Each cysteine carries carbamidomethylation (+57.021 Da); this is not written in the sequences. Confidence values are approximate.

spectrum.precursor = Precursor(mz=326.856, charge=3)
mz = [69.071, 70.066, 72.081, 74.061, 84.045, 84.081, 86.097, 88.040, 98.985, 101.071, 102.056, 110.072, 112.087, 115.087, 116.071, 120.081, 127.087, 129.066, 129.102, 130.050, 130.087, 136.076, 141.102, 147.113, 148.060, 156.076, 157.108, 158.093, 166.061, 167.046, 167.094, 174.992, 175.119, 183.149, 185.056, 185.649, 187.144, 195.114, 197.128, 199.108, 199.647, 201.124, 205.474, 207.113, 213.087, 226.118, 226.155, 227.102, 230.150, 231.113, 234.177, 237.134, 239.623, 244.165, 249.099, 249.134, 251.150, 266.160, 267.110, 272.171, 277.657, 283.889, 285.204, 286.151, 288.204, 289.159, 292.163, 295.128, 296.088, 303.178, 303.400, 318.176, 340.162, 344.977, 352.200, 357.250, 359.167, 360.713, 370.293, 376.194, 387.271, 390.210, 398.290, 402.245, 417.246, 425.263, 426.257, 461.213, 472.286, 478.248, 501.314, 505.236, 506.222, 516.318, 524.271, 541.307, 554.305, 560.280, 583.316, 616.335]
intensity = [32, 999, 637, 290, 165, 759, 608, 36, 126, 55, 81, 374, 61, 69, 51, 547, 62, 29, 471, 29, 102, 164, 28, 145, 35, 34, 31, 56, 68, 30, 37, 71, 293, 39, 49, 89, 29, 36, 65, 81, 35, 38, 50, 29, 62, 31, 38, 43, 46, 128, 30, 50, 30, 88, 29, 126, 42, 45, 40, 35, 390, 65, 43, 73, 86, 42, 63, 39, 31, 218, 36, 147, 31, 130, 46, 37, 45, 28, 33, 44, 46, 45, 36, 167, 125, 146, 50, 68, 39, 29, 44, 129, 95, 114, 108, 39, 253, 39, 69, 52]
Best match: KHPDVVQR, 99%
Calculated mass: 977.5407 Da; Matched intensity: 40%; Bonds covered: 6 of 7; Protein match: DNA-directed RNA polymerase III subunit RPC5 (POLR3E, Q9NVU0); Species: Homo sapiens; Measured neutral mass: 977.546 Da; Order not fixed by the main ion series: K1-H2
Fragment assignments: 70.066 (Imm-P); 72.081 (Imm-V); 84.045 (Imm-Q-NH3); 84.081 (Imm-K-NH3); 88.040 (Imm-D); 101.071 (Imm-Q); 110.072 (Imm-H); 112.087 (Imm-R-NH3); 157.108 (y1-H2O); 158.093 (y1-NH3); 175.119 (y1); 231.113 (b4-NH3++); 239.623 (b4++); 249.134 (b2-NH3); 266.160 (b2); 286.151 (y2-NH3); 289.159 (b5++); 303.178 (y2); 402.245 (y3); 461.213 (b4-NH3); 478.248 (b4); 501.314 (y4); 560.280 (b5-NH3); 616.335 (y5)

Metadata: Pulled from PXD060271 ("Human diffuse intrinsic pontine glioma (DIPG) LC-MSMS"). In terms of species, the sample is from Homo sapiens. The sample: material: cells; extract: anti-Flag immunoprecipitation. The proteins had been digested by trypsin. Instrument: Q Exactive HF, HCD.